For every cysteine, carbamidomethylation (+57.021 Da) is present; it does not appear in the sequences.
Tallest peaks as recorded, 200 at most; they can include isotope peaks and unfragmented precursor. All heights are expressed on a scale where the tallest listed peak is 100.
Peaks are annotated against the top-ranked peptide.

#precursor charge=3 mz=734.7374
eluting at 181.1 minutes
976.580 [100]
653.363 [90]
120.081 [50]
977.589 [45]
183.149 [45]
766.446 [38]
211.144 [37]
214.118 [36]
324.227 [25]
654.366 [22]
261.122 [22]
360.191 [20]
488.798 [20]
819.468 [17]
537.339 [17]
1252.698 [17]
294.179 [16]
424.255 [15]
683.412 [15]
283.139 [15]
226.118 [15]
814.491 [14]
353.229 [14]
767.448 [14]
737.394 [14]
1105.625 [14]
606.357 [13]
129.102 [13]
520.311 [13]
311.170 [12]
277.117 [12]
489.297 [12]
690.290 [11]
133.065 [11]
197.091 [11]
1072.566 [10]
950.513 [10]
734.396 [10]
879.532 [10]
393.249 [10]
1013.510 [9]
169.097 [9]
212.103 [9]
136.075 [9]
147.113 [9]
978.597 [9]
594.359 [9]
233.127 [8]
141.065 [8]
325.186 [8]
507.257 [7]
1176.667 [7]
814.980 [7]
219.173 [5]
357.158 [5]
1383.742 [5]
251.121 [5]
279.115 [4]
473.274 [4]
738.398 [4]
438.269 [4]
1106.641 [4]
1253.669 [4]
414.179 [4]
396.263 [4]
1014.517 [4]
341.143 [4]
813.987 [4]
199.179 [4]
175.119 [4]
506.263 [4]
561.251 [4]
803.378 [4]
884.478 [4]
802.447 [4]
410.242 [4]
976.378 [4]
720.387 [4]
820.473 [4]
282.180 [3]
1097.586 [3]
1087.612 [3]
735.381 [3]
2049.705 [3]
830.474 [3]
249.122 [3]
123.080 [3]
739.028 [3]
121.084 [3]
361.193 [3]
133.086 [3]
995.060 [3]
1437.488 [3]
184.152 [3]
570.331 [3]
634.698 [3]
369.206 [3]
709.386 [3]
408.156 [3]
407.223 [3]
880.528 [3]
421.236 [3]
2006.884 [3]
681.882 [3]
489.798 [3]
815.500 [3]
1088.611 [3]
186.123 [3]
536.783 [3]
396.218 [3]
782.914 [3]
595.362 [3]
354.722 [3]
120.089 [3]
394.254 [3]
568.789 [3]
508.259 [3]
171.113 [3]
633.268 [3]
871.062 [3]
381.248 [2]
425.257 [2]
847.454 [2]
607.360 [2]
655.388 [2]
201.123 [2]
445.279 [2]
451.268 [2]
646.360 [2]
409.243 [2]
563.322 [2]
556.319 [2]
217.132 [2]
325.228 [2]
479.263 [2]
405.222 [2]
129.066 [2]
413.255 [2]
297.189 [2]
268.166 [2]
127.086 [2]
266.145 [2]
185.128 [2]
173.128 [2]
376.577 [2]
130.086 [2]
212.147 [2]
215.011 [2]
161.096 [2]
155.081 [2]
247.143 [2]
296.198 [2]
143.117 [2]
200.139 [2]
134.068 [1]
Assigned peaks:
m/z 147.113: y1
m/z 294.179: y2
m/z 393.249: y3
m/z 556.319: y4
m/z 653.363: y5
m/z 766.446: y6
m/z 879.532: y7
m/z 976.580: y8
m/z 488.798: y8++
m/z 1105.625: y9
m/z 1252.698: y10
m/z 1383.742: y11
m/z 995.060: y17++
m/z 214.118: b2
m/z 311.170: b3
m/z 424.255: b4
m/z 537.339: b5
m/z 594.359: b6
m/z 819.468: b8
m/z 950.513: b9
m/z 1097.586: b10
m/z 129.102: y1-H2O
m/z 130.086: y1-NH3
m/z 197.091: b2-NH3
m/z 407.223: b4-NH3
m/z 520.311: b5-NH3
m/z 802.447: b8-NH3
m/z 186.123: a2
m/z 396.263: a4
m/z 127.086: int GP-CO
m/z 143.117: int LG-CO
m/z 155.081: int GP
m/z 171.113: int LG
m/z 183.149: int PI-CO
m/z 211.144: int PI
m/z 212.103: int NP
m/z 226.118: int PQ
m/z 233.127: int PY-CO
m/z 247.143: int VF
m/z 249.122: int FQ[Deamidated]-CO
m/z 251.121: int MF-CO
m/z 261.122: int PY
m/z 268.166: int LGP
m/z 277.117: int FQ[Deamidated]
m/z 279.115: int MF
m/z 283.139: int GPQ
m/z 324.227: int PIL
m/z 325.186: int NPI
m/z 357.158: int PQM
m/z 360.191: int PYV
m/z 381.248: int PILG
m/z 408.156: int MFQ[Deamidated]
m/z 414.179: int GPQM
m/z 438.269: int NPIL
m/z 473.274: int LPYV
m/z 507.257: int PYVF
m/z 606.357: int PILGPQ
m/z 633.268: int PQMFQ[Deamidated]
m/z 683.412: int PILPYV
m/z 120.081: imm. F
m/z 136.075: imm. Y
m/z 121.084: imm. F M+1
m/z 184.152: int PI-CO M+1
m/z 212.147: int PI M+1
m/z 325.228: int PIL M+1
m/z 361.193: int PYV M+1
m/z 394.254: y3 M+1
m/z 425.257: b4 M+1
m/z 489.297: y8++ M+1
m/z 489.798: y8++ M+2
m/z 508.259: int PYVF M+1
m/z 595.362: b6 M+1
m/z 607.360: int PILGPQ M+1
m/z 654.366: y5 M+1
m/z 767.448: y6 M+1
m/z 820.473: b8 M+1
m/z 880.528: y7 M+1
m/z 977.589: y8 M+1
m/z 978.597: y8 M+2
Peptide call: VNPILGPQMFQ[Deamidated]PILPYVFK
Match probability: 99%
Other possibilities: none close
Molecular formula: C108H164N22O25S
Calculated mass: 2201.1959 Da
Precursor mass error: -2.5 ppm
Intensity explained: 76%
Bonds covered: 16 of 18
From protein: Importin-11 (IPO11, Q9UI26)
Protein positions: 758-776
Species: Homo sapiens
Order not fixed by the main ion series: V1-N2, P7-Q8

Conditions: Sample: Homo sapiens. Conditions of this sample: run type: fraction series; strain: HEK293; material: cells; dose: 1 mg peptide; fraction: 06. Proteolytic enzyme: trypsin. Tandem mass spectra were obtained by HCD.